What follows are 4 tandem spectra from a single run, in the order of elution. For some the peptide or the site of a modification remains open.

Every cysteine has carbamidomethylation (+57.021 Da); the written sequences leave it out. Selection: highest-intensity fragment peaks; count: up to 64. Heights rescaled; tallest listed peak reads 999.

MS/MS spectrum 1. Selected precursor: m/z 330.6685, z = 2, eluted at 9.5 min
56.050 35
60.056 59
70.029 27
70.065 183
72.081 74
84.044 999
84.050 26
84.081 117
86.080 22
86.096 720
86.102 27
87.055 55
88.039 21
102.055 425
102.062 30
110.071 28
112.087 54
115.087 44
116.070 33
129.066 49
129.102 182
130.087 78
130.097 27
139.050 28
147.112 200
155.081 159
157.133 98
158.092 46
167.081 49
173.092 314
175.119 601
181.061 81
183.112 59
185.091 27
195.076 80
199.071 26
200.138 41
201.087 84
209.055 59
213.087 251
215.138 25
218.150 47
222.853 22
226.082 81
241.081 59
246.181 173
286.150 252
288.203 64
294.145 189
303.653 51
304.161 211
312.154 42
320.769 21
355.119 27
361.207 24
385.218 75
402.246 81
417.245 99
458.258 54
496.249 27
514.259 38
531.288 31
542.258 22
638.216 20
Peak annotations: none made
Ranked matches: unidentified

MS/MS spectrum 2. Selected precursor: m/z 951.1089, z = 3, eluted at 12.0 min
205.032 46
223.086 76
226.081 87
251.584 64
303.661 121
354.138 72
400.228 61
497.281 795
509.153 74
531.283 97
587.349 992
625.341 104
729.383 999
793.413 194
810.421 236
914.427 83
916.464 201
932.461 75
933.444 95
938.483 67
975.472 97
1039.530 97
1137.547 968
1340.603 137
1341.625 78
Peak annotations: none made
Ranked matches: no peptide assigned

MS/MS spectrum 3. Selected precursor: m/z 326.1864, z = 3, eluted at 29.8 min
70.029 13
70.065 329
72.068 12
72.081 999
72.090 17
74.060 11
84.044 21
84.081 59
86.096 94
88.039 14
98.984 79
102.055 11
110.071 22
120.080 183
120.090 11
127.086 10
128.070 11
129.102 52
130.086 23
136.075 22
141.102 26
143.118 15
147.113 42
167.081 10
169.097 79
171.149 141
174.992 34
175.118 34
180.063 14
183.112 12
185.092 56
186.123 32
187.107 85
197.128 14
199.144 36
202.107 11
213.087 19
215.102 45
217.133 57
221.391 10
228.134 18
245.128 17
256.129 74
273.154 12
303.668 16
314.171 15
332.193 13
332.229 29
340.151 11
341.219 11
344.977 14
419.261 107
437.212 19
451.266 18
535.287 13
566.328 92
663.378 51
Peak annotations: none made
Ranked matches: unidentified

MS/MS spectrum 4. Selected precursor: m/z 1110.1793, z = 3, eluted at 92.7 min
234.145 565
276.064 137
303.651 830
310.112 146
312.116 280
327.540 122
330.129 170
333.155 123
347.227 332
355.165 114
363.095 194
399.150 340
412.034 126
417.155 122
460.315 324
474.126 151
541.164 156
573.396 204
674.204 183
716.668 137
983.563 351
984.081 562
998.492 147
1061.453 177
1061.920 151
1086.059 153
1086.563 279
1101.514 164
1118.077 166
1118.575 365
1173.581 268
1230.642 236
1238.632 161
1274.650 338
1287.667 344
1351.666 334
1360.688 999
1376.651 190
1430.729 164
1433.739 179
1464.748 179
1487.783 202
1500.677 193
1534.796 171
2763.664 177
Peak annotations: none made
Ranked matches: no confident match

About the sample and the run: Species in the dataset: Caenorhabditis elegans and Homo sapiens. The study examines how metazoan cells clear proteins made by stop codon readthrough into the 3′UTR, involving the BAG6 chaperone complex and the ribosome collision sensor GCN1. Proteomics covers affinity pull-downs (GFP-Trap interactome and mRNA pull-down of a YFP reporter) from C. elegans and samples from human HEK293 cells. Protease: trypsin. Fragmentation by HCD; spectra measured on Q Exactive HF.